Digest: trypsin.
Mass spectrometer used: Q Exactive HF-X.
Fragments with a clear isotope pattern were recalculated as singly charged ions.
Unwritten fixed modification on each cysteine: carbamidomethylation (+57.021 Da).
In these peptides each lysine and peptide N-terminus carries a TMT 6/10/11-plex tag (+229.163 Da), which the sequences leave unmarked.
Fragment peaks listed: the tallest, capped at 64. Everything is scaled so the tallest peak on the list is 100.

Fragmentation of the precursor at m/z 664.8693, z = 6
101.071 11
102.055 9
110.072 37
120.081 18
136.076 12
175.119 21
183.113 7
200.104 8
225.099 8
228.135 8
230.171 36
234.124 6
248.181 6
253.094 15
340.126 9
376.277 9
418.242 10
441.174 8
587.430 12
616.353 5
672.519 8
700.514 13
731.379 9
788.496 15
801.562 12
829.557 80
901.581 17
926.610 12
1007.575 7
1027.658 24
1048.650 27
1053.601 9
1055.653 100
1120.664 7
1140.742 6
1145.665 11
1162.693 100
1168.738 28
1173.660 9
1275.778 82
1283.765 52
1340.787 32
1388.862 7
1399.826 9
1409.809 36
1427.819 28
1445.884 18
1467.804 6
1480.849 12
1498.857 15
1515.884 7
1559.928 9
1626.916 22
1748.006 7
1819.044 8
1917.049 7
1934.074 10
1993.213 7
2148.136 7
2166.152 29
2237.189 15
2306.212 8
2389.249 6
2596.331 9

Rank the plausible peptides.
KIEPELDGSAQVTSHDASTNGLINFIKQQR
Assignment confidence: 0.99
Other contenders: none

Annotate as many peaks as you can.
  175.12 y(1)
  788.50 y(4)
  901.58 y(5)
  1048.65 y(6)
  1162.69 y(7)
  1275.78 y(8)
  1388.86 y(9)
  1445.88 y(10)
  1559.93 y(11)
  1748.01 y(13)
  1819.04 y(14)
  1934.07 y(15)
  587.43 b(1)
  700.51 b(2)
  829.56 b(3)
  926.61 b(4)
  1055.65 b(5)
  1168.74 b(6)
  1283.77 b(7)
  1340.79 b(8)
  1427.82 b(9)
  1498.86 b(10)
  1626.92 b(11)
  2166.15 b(16)
  2237.19 b(17)
  2596.33 b(21)
  1145.67 y(7)-NH3
  1917.05 y(15)-NH3
  1409.81 b(9)-H2O
  1480.85 b(10)-H2O
  2148.14 b(16)-H2O
  2306.21 b(18)-H2O
  672.52 a(2)
  801.56 a(3)
  1027.66 a(5)
  1140.74 a(6)
  1399.83 a(9)
  200.10 AQ internal
  225.10 SH internal
  228.14 QV internal
  253.09 HD internal
  340.13 SHD internal
  441.17 TSHD internal
  101.07 Q immonium
  102.06 E immonium
  110.07 H immonium
  120.08 F immonium
  230.17 cleaved tag

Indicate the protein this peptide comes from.
Glucose-6-phosphate isomerase (GPI, P06744), residues 524 to 553.

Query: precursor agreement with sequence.
The calculated m/z comes out at 664.8687, for an error of +0.9 ppm.